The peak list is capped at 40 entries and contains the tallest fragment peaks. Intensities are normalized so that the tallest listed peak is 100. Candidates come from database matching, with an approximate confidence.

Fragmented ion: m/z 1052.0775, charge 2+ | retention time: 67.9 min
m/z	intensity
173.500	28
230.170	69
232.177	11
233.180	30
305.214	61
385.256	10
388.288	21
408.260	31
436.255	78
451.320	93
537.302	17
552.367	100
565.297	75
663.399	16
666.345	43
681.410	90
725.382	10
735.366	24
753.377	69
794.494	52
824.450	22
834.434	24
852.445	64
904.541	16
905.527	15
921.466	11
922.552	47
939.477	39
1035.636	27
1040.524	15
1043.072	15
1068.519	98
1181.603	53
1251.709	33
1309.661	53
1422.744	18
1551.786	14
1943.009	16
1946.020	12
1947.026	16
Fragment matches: y1+ 451.320, y2+ 552.367, y3+ 681.410, y4+ 794.494, y5+ 922.552, y6+ 1035.636, y8+ 1251.709, b1+ 436.255, b2+ 565.297, b3+ 666.345, b4+ 753.377, b5+ 852.445, b6+ 939.477, b7+ 1068.519, b8+ 1181.603, b9+ 1309.661, b10+ 1422.744, b11+ 1551.786, y3-H2O+ 663.399, y5-H2O+ 904.541, y5-NH3+ 905.527, b4-H2O+ 735.366, b5-H2O+ 834.434, b6-H2O+ 921.466, a1+ 408.260, a2+ 537.302, a4+ 725.382, a5+ 824.450, a7+ 1040.524, prec-H2O++ 1043.072, tag ion 305.214
Interpretation: [TMTpro]-METSVSEIQIETK[TMTpro] [almost certain]
Mods: a TMTpro tag on the N-terminus and a TMTpro tag on K13
Mass error: -1.0 ppm
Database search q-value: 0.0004
Precursor neutral mass: 2102.140 Da
Residues the ladder does not order: none

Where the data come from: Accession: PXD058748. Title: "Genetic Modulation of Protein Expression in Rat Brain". The specimen is from Rattus norvegicus. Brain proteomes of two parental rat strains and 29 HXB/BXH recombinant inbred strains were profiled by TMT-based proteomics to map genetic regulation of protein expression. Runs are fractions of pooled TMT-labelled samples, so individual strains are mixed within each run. Conditions of this sample: material: whole brain. The proteins had been digested by trypsin. Fragmentation was carried out by HCD, with Orbitrap Fusion as the instrument.